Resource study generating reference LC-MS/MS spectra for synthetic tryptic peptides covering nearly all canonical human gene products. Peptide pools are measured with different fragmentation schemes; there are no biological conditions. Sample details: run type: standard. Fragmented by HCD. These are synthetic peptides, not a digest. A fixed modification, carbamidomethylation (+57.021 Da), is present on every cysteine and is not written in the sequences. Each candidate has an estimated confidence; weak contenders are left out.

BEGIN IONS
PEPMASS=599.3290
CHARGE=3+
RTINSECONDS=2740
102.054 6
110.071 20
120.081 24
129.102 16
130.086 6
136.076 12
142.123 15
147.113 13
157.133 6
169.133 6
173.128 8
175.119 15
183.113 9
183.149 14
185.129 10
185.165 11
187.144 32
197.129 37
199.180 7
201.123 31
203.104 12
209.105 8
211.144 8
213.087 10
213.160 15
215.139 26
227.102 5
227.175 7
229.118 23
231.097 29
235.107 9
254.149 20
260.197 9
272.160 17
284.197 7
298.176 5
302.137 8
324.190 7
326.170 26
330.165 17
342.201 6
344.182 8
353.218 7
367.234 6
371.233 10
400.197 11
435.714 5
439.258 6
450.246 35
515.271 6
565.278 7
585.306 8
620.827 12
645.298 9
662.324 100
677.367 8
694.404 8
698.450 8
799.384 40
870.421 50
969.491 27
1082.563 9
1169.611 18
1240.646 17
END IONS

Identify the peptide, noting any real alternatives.
ITEVLASLVAHPDFQR
How sure: high
Other candidates: none in contention

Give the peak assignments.
imm(E) 102.054
imm(H) 110.071
imm(F) 120.081
int(LA-CO) 157.133
int(SL-CO) 173.128
y1+ 175.119
int(SL-H2O) 183.113
int(LA) 185.129
int(VL-CO) 185.165
a2+ 187.144
b2-H2O+ 197.129
int(SL) 201.123
int(TE-CO) 203.104
int(AH) 209.105
int(PD) 213.087
int(VL) 213.160
b2+ 215.139
int(EV) 229.118
int(TE) 231.097
int(LAS-H2O) 254.149
int(LAS) 272.160
int(VLA) 284.197
int(EVL-H2O) 324.190
b3-H2O+ 326.170
int(TEV) 330.165
int(EVL) 342.201
b3+ 344.182
y6++ 400.197
y7++ 435.714
y3+ 450.246
y4+ 565.278
y10++ 585.306
y11++ 620.827
y5-NH3+ 645.298
y5+ 662.324
y12++ 677.367
y6+ 799.384
y7+ 870.421
y8+ 969.491
y10+ 1169.611
y11+ 1240.646

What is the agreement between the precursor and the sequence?
Computed m/z 599.3282, giving +1.3 ppm error.

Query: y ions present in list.
y1, y3, y4, y5, y6, y7, y8, y10, y11 and y12.

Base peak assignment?
The peak at m/z 662.324 is the ion y5+, which here means the last 5 residues (PDFQR), charge 1+.

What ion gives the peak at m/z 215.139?
That peak, m/z 215.139, is b2+: the first 2 residues (IT), charge 1+.